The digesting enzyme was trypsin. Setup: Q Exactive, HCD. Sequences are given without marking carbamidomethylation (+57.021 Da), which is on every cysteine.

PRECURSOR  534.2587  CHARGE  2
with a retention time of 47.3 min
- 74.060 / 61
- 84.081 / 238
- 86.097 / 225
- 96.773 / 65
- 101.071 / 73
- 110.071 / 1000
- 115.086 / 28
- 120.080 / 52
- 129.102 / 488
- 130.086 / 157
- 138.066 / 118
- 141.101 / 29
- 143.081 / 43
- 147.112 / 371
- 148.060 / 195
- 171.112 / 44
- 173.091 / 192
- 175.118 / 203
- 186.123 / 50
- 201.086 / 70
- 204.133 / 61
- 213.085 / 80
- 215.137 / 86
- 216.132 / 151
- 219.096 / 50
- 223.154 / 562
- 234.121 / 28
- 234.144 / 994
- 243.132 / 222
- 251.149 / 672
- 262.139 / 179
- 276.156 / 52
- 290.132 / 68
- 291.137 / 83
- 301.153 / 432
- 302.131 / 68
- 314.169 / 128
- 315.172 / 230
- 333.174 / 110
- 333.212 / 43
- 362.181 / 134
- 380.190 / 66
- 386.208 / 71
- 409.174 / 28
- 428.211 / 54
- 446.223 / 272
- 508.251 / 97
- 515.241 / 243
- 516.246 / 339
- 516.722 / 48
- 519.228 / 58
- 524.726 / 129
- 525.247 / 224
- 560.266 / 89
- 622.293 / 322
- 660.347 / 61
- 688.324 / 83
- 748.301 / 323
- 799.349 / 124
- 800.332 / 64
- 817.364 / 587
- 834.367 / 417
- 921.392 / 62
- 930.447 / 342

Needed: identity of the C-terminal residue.
Lysine [K].

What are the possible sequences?
1. HLEQNPDSK	high

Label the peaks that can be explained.
m/z 84.081: imm. K-NH3
m/z 86.097: imm. L/I
m/z 101.071: imm. Q
m/z 110.071: imm. H
m/z 129.102: y1-H2O
m/z 130.086: y1-NH3
m/z 147.112: y1
m/z 213.085: int(PD)
m/z 215.137: int(LE-CO)
m/z 216.132: y2-H2O
m/z 223.154: a2
m/z 234.144: y2
m/z 243.132: int(LE)
m/z 251.149: b2
m/z 362.181: b3-H2O
m/z 380.190: b3
m/z 409.174: b7-NH3++
m/z 428.211: y4-H2O
m/z 446.223: y4
m/z 508.251: b4
m/z 525.247: parent-H2O++
m/z 560.266: y5
m/z 622.293: b5
m/z 688.324: y6
m/z 799.349: y7-H2O
m/z 800.332: y7-NH3
m/z 817.364: y7
m/z 834.367: b7
m/z 930.447: y8